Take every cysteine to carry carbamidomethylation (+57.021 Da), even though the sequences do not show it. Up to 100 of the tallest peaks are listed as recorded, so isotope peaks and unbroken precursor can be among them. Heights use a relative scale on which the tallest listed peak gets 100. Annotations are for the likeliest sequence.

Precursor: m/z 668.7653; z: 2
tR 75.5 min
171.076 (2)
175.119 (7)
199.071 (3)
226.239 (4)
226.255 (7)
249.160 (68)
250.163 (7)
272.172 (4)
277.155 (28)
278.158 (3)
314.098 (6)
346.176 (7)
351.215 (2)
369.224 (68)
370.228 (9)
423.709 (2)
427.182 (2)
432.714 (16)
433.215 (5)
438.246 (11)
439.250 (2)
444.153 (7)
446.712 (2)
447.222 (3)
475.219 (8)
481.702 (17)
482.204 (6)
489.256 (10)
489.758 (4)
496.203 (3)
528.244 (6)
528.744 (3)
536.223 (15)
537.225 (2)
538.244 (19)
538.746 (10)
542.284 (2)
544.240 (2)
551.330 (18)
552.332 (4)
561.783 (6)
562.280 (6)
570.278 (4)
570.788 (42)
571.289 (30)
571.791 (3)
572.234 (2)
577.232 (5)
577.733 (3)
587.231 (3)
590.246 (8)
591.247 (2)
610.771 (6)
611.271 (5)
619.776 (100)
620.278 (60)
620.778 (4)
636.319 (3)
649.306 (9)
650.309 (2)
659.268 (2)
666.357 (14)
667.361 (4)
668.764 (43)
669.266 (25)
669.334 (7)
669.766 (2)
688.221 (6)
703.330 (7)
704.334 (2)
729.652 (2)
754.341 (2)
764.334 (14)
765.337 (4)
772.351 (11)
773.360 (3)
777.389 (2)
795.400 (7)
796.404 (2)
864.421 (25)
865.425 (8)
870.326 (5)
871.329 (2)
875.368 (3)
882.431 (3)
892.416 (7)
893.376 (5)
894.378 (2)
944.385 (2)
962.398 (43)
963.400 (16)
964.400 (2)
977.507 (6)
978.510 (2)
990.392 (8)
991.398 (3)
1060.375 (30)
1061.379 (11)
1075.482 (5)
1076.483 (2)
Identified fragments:
y1 +R 175.119
y2 +P 272.172
y3 +P 369.224
y4 +S[Phospho] 536.223
y5 +L 649.306
y6 +D 764.334
y7 +E 893.376
y8 +S[Phospho] 1060.375
y9²⁺ +L 587.231
b2 +YL 277.155
b3 +S[Phospho] 444.153
b5 +ED 688.221
y3-H2O 351.215
y4-H3PO4 438.246
y5-H3PO4 551.330
y6-H3PO4 666.357
y7-H3PO4 795.400
y7-H2O 875.368
y8-H3PO4 962.398
y8-H3PO4²⁺ 481.702
y9-H3PO4 1075.482
y9-H3PO4²⁺ 538.244
b3-H3PO4 346.176
b4-H3PO4 475.219
b5-H3PO4 590.246
b6-H3PO4 703.330
b7-H3PO4 870.326
a2 249.160
prec-H3PO4²⁺ 619.776
prec²⁺ 668.764
a2 iso1 250.163
b2 iso1 278.158
y3 iso1 370.228
y4-H3PO4 iso1 439.250
y8-H3PO4²⁺ iso1 482.204
y4 iso1 537.225
y9-H3PO4²⁺ iso1 538.746
y5-H3PO4 iso1 552.332
b5-H3PO4 iso1 591.247
prec-H3PO4²⁺ iso1 620.278
prec-H3PO4²⁺ iso2 620.778
y5 iso1 650.309
y6-H3PO4 iso1 667.361
prec²⁺ iso1 669.266
prec²⁺ iso2 669.766
b6-H3PO4 iso1 704.334
y6 iso1 765.337
y7-H3PO4 iso1 796.404
b7-H3PO4 iso1 871.329
y7 iso1 894.378
y8-H3PO4 iso1 963.400
y8-H3PO4 iso2 964.400
y8 iso1 1061.379
y9-H3PO4 iso1 1076.483
Peptide: YLS[Phospho]EDLS[Phospho]PPR, 0.99
Chemical formula: C52H83N13O24P2
Theoretical neutral mass: 1335.5149 Da
Intensity explained: 72%
Order taken from the database: none

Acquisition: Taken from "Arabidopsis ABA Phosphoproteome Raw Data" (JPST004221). Biological source: Arabidopsis thaliana. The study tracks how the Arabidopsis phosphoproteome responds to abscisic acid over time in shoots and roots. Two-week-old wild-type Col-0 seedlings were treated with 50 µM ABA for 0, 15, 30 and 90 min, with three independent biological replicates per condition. Conditions of this sample: strain: Col-0; genotype: wild type; material: root; treatment: abscisic acid (ABA); dose: 50 µM; time: 0 min; extract: phosphopeptide enrichment (HAMMOC). The digestion used trypsin. Instrument: Q Exactive; fragmentation: HCD.